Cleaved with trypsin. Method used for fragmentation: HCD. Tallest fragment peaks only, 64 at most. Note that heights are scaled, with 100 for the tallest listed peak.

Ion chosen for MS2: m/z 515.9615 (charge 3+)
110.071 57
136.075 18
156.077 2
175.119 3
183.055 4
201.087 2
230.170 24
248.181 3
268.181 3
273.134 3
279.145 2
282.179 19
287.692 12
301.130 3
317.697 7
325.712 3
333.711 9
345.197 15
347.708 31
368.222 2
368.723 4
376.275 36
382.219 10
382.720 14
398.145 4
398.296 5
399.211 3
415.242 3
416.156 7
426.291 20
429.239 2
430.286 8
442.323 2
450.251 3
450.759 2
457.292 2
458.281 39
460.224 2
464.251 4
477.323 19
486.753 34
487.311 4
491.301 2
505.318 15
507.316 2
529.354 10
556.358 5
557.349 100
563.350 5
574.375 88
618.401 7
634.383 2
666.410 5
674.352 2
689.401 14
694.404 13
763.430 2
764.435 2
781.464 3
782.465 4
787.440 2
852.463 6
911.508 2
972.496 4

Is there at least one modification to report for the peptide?
The answer is yes: a TMT 6/10/11-plex tag on the N-terminus and a TMT 6/10/11-plex tag on K9.

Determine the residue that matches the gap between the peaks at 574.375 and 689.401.
The observed gap, 115.026, agrees with the residue mass of aspartate (D), 115.027.

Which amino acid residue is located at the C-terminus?
That is lysine (K).

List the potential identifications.
(tmt)-DIVHYDPTK(tmt), 99%

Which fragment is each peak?
m/z 110.071: Imm-H
m/z 136.075: Imm-Y
m/z 230.170: cleaved tag
m/z 273.134: HY-CO internal
m/z 287.692: y3++
m/z 301.130: HY internal
m/z 345.197: b1
m/z 347.708: b4++
m/z 376.275: y1
m/z 416.156: HYD internal
m/z 429.239: b5++
m/z 430.286: a2
m/z 458.281: b2
m/z 477.323: y2
m/z 486.753: b6++
m/z 529.354: a3
m/z 557.349: b3
m/z 574.375: y3
m/z 666.410: a4
m/z 689.401: y4
m/z 694.404: b4
m/z 852.463: y5
m/z 972.496: b6

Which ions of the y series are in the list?
y1, y2, y3, y4 and y5.

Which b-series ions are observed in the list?
b1, b2, b3, b4, b5 and b6.